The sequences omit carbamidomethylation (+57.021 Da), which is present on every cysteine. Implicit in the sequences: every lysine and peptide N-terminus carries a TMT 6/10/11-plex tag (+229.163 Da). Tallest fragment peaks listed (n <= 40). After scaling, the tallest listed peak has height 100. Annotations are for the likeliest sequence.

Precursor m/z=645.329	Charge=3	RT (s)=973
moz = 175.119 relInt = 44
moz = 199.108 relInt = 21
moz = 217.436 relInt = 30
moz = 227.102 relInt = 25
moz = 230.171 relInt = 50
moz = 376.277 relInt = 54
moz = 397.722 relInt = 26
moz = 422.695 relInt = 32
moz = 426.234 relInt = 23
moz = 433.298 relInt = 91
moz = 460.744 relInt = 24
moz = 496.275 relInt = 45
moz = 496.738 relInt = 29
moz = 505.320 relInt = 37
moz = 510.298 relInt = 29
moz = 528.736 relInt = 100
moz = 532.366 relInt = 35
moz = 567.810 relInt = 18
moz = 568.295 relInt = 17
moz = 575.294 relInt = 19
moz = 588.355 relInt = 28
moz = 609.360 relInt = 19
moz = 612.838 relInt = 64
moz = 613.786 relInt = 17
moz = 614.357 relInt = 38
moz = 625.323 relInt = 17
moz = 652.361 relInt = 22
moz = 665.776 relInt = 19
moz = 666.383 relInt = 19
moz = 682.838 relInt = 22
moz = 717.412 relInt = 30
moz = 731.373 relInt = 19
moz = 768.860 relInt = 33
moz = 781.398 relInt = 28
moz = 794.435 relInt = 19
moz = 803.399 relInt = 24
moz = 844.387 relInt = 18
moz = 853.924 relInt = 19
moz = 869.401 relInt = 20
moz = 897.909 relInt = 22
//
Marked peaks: y_1 +K (376.277), y_2 +E (505.320), y_3 +M(ox) (652.361), y_4 +E (781.398), b_2 +EH (496.275), b_3 +L (609.360), b_4 +G (666.383), b_5 +Q (794.435), b_5²⁺ (397.722), b_6²⁺ +G (426.234), y_3-CH4SO (588.355), b_7-H2O²⁺ (460.744), b_9-H2O²⁺ (568.295), cleaved tag (230.171)
Suggested sequence: EHLGQGSSQEM(ox)EK
Estimated confidence: 99%
Molecular formula: C74[13C]8H134N20[15N]2O29S
Matched intensity: 33%
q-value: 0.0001
Protein match: Secretogranin-2 (Scg2, P10362)
Precursor neutral mass: 1932.965 Da
Order not shown by the fragments: E1-H2, S7-Q9

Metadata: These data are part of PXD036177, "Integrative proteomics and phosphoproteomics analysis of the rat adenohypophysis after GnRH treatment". Origin (species): Rattus norvegicus. The sample: material: adenohypophysis; multiplexed conditions: negative control and GnRH (gonadorelin) treated. For digestion, trypsin was used. Spectra were recorded on Q Exactive HF using HCD fragmentation.